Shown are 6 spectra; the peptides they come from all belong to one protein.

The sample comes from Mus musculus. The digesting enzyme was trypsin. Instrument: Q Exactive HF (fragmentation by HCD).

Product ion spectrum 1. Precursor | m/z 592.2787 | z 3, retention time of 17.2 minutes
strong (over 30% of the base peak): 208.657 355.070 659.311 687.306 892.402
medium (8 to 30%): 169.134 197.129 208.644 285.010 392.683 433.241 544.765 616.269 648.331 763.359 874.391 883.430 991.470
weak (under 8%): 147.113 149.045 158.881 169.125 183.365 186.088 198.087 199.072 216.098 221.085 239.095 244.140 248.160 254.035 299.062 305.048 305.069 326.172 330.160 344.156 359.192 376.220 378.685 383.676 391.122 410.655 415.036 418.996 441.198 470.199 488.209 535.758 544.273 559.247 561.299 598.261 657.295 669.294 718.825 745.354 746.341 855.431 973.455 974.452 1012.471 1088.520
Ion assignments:
* 147.113 = y1
* 248.160 = y2
* 376.220 = y3
* 433.241 = y4
* 561.299 = y5
* 648.331 = y6
* 763.359 = y7
* 892.402 = y8
* 991.470 = y9
* 1088.520 = y10
* 544.765 = y10(2+)
* 244.140 = b2
* 488.209 = b4
* 559.247 = b5
* 616.269 = b6
* 687.306 = b7
* 344.156 = b7(2+)
* 392.683 = b8(2+)
* 883.430 = b9
* 1012.471 = b10
* 359.192 = y3-17
* 544.273 = y5-17
* 745.354 = y7-18
* 874.391 = y8-18
* 973.455 = y9-18
* 535.758 = y10-18(2+)
* 470.199 = b4-18
* 598.261 = b6-18
* 669.294 = b7-18
* 383.676 = b8-18(2+)
* 659.311 = a7
* 855.431 = a9
* 169.134 = PV-28 internal
* 186.088 = QG internal
* 197.129 = PV internal
* 198.087 = SQ-18 internal
* 216.098 = SQ internal
* 326.172 = PVE internal
* 441.198 = PVED internal
* 974.452 = y9-18 M+1
Ranking:
1. SREDAGAPVEDSQGQTK: 0.99

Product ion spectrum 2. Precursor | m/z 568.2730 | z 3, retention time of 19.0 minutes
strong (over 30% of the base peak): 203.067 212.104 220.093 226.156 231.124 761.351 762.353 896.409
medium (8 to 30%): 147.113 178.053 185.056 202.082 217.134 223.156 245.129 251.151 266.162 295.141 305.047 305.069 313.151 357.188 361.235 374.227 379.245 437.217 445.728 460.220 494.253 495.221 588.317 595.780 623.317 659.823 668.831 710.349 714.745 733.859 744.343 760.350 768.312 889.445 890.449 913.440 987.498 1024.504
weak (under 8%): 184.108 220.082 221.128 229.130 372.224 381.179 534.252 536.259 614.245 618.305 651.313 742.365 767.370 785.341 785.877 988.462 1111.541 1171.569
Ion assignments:
* 220.093 = y2
* 266.162 = b2
* 379.245 = b3
* 623.317 = b5
* 710.349 = b6
* 767.370 = b7
* 896.409 = b8
* 1024.504 = b9
* 618.305 = b11(2+)
* 668.831 = b12(2+)
* 742.365 = b13(2+)
* 785.877 = b14(2+)
* 202.082 = y2-18
* 203.067 = y2-17
* 361.235 = b3-18
* 659.823 = b12-18(2+)
* 295.141 = PNT-18 internal
* 313.151 = PNT internal
* 460.220 = PNTF internal
* 495.221 = HIED internal
Ranking:
1. KHIEDSGEKPNTFSN: 0.99

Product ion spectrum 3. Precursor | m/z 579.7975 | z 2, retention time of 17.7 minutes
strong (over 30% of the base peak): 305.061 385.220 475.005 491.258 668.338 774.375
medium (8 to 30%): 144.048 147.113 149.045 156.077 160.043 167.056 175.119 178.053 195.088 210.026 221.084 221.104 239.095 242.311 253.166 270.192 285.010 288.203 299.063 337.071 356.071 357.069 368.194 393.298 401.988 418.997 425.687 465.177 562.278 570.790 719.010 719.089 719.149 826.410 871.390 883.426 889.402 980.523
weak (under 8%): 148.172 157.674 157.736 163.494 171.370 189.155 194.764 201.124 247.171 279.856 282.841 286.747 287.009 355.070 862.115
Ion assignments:
* 175.119 = y1
* 491.258 = y5
* 774.375 = y8
* 889.402 = y9
* 270.192 = b2
* 385.220 = b3
* 668.338 = b6
* 826.410 = b8
* 883.426 = b9
* 871.390 = y9-18
* 253.166 = b2-17
* 368.194 = b3-17
* 570.790 = parent-18(2+)
Ranking:
1. LRDPADASGTR: 0.99

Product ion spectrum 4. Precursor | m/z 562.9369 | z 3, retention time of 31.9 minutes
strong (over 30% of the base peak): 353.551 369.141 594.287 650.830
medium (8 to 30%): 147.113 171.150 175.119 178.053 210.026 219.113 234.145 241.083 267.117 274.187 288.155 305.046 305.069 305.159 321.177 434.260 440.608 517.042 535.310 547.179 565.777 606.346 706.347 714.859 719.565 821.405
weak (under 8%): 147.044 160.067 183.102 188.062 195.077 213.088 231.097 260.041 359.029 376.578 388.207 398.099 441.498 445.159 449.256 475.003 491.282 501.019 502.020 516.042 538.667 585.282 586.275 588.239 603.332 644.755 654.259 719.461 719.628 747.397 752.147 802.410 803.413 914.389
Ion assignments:
* 175.119 = y1
* 274.187 = y2
* 388.207 = y6(2+)
* 565.777 = y9(2+)
* 594.287 = y10(2+)
* 650.830 = y11(2+)
* 714.859 = y12(2+)
* 585.282 = y10-18(2+)
* 706.347 = y12-17(2+)
* 241.083 = b2-18
* 369.141 = b3-18
* 231.097 = a2
Ranking:
1. EEQLGPEESREEVR: 0.99

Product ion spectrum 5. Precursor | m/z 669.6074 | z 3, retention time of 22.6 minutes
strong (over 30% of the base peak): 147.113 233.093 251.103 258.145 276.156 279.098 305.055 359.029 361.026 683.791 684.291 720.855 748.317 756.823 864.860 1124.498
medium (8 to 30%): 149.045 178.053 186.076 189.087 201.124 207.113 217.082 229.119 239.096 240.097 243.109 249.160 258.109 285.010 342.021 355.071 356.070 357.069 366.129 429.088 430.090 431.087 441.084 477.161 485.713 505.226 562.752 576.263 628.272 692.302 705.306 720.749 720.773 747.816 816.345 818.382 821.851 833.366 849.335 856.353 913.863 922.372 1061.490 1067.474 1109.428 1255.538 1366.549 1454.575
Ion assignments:
* 147.113 = y1
* 276.156 = y2
* 505.226 = y4
* 576.263 = y5
* 705.306 = y6
* 833.366 = y7
* 485.713 = y8(2+)
* 1067.474 = y9
* 1124.498 = y10
* 562.752 = y10(2+)
* 1255.538 = y11
* 628.272 = y11(2+)
* 692.302 = y12(2+)
* 756.823 = y13(2+)
* 864.860 = y15(2+)
* 922.372 = y16(2+)
* 279.098 = b2
* 366.129 = b3
* 258.145 = y2-18
* 816.345 = y7-17
* 683.791 = y12-17(2+)
* 747.816 = y13-18(2+)
* 748.317 = y13-17(2+)
* 856.353 = y15-17(2+)
* 913.863 = y16-17(2+)
* 477.161 = b4-18
* 251.103 = a2
* 189.087 = SE-28 internal
* 217.082 = SE internal
* 240.097 = EQ-18 internal
* 258.109 = EQ internal
* 684.291 = y12-17(2+) M+1
Ranking:
1. YDSEEQMGPHQEANDEK: 0.99

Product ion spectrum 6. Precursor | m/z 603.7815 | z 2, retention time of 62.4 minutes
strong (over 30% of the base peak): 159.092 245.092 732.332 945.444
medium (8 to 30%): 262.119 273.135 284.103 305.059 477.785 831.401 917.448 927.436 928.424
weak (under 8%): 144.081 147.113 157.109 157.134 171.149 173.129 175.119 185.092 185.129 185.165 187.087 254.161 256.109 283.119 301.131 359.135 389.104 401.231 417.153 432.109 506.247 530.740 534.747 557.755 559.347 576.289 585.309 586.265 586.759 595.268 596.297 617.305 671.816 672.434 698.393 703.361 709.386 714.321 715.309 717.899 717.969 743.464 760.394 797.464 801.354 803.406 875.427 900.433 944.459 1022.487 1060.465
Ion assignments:
* 262.119 = y2
* 254.161 = b2
* 401.231 = b3
* 617.305 = b5
* 732.332 = b6
* 831.401 = b7
* 945.444 = b8
* 359.135 = y3-17
* 714.321 = b6-18
* 715.309 = b6-17
* 927.436 = b8-18
* 928.424 = b8-17
* 557.755 = b9-17(2+)
* 803.406 = a7
* 917.448 = a8
* 595.268 = parent-17(2+)
* 273.135 = NW-28 internal
* 301.131 = NW internal
* 159.092 = imm W
Ranking:
1. RPFSEDVNWG: 0.99

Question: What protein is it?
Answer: Secretogranin-1 (Chgb, P16014).

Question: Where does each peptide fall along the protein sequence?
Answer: LRDPADASGTR (86-96), SREDAGAPVEDSQGQTK (100-116), KHIEDSGEKPNTFSN (185-199), EEQLGPEESREEVR (485-498), RPFSEDVNWG (574-583), YDSEEQMGPHQEANDEK (624-640).

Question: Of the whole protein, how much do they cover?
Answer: The peptides include 84 of the 677 residues of the protein (12%).